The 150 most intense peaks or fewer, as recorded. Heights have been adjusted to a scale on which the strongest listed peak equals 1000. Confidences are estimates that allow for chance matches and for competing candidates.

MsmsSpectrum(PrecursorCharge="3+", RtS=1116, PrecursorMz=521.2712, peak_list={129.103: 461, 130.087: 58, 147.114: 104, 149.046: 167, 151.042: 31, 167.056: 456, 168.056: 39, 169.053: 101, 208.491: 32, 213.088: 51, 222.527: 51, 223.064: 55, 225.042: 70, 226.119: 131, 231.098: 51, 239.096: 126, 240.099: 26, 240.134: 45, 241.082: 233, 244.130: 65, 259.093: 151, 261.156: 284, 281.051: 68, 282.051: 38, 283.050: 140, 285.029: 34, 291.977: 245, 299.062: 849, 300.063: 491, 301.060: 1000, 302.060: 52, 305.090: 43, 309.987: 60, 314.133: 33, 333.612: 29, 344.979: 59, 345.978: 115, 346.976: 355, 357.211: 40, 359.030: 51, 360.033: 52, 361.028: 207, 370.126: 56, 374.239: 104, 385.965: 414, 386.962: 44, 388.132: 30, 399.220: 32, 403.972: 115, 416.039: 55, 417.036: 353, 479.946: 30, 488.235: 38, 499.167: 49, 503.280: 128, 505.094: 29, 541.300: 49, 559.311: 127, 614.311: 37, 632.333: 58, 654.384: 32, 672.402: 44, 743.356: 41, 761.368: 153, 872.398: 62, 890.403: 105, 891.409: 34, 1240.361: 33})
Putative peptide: VKETTIEEEELNK [0.99]
Chemical formula: C66H112N16O27; Precursor error: +2.2 ppm; Share of listed intensity explained: 22%; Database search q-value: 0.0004; From protein: Histidine kinase/HSP90-like ATPase domain-containing protein (SMACR_04445, A0A8S8ZWW4); Organism: Sordaria macrospora; Measured neutral mass: 1560.792 Da
Fragment annotation: 147.114 y1, 261.156 y2, 374.239 y3, 503.280 y4, 632.333 y5, 761.368 y6, 890.403 y7, 357.211 b3, 559.311 b5, 672.402 b6, 129.103 y1-H2O, 130.087 y1-NH3, 244.130 y2-NH3, 614.311 y5-H2O, 743.356 y6-H2O, 872.398 y7-H2O, 541.300 b5-H2O, 654.384 b6-H2O, 891.409 y7 13C

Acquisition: The sample analysed here came from Sordaria macrospora. Protein digestion was performed with trypsin. Peptides were fragmented with HCD and the spectra were recorded on Q Exactive HF.